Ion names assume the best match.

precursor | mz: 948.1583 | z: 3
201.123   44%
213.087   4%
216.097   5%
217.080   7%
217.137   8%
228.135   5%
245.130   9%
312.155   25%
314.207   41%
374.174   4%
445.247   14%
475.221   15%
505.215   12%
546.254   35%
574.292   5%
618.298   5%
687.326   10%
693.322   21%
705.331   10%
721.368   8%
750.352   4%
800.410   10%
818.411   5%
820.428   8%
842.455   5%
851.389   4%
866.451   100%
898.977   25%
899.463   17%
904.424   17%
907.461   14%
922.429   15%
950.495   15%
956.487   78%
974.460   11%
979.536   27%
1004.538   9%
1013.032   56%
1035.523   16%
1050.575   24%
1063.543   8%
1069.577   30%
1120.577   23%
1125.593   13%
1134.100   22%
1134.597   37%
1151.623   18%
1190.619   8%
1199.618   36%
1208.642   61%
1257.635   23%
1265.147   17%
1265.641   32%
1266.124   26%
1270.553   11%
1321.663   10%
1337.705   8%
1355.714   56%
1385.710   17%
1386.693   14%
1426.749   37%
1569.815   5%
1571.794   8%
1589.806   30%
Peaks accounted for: 574.292 -> y6+; 721.368 -> y7+ +F; 820.428 -> y8+ +V; 907.461 -> y9+ +S; 1063.543 -> y11+ +GV; 1120.577 -> y12+ +G; 1257.635 -> y13+ +H; 1385.710 -> y14+ +Q; 1569.815 -> y16+ +AI; 898.977 -> y18++ +NI; 956.487 -> y19++ +N(+0.98); 1013.032 -> y20++ +I; 1069.577 -> y21++ +L; 1134.100 -> y22++ +E; 1199.618 -> y23++ +M; 1265.147 -> y24++ +M; 1321.663 -> y25++ +I; 201.123 -> b2+ +TV; 314.207 -> b3+ +I; 445.247 -> b4+ +M; 705.331 -> b6+ +ME; 818.411 -> b7+ +L; 1125.593 -> y22-NH3++; 1190.619 -> y23-H2O++; 687.326 -> b6-H2O+; 800.410 -> b7-H2O+; 217.137 -> internal IM-CO; 228.135 -> internal NI; 245.130 -> internal IM; 374.174 -> internal MEL; 505.215 -> internal IMME; 1134.597 -> y22++ isotope; 1265.641 -> y24++ isotope
Top hit: TVIMMELIN(+0.98)NIAIQHGGVSVFGGVGER
ID confidence: 0.55
Also possible: TVIMMELINN(+0.98)IAIQHGGVSVFGGVGER, 0.35; TVIMMELINNIAIQ(+0.98)HGGVSVFGGVGER, 0.05

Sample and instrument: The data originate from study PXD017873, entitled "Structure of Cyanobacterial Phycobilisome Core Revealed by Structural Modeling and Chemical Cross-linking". Organism of origin: Synechocystis sp. PCC 6803 substr. GT-S. Recorded for this sample: treatment: BS3 chemical cross-linking. The enzyme used for digestion was trypsin. Measured on Q Exactive HF.